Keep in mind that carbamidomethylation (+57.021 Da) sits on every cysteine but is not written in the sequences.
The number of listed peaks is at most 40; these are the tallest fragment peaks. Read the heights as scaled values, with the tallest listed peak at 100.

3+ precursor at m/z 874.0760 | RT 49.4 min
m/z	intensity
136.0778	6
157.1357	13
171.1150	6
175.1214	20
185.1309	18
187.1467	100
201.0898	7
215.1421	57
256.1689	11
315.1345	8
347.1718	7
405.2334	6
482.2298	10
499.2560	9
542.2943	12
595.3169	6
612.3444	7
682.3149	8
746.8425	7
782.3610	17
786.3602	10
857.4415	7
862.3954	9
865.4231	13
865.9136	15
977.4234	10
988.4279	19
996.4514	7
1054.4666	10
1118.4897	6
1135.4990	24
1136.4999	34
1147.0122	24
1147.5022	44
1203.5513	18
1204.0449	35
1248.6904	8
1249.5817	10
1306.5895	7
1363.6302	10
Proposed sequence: TIIGEDCFIGAHSEIN[Deamidated]NCQIGDR
Match probability: 0.85
Close rivals: another sequence or form (prob. 0.15)
PTMs: deamidation on N16
Calculated monoisotopic mass: 2619.1694 Da
Intensity explained: 44%
Cleavages seen: 9 of 22
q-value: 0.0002
Protein: Bifunctional protein GlmU (glmU, A0AAW8R9D3)
Organism: Carnobacterium divergens
Fragment annotation: y1 175.1214, a2 187.1467, b2 215.1421, y3 347.1718, y14^2 786.3602, y7 862.3954, y8 977.4234, y17^2 996.4514, y19^2 1118.4897, y21^2 1203.5513, y21^2 iso1 1204.0449, y11 1306.5895

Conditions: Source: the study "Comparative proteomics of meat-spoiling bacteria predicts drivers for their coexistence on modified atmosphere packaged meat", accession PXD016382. Recorded for this sample: material: bacterial cells; medium: meat simulation medium; time: exponential growth phase. The protease used was trypsin. For these measurements the instrument was Q Exactive HF-X and fragmentation was done by HCD.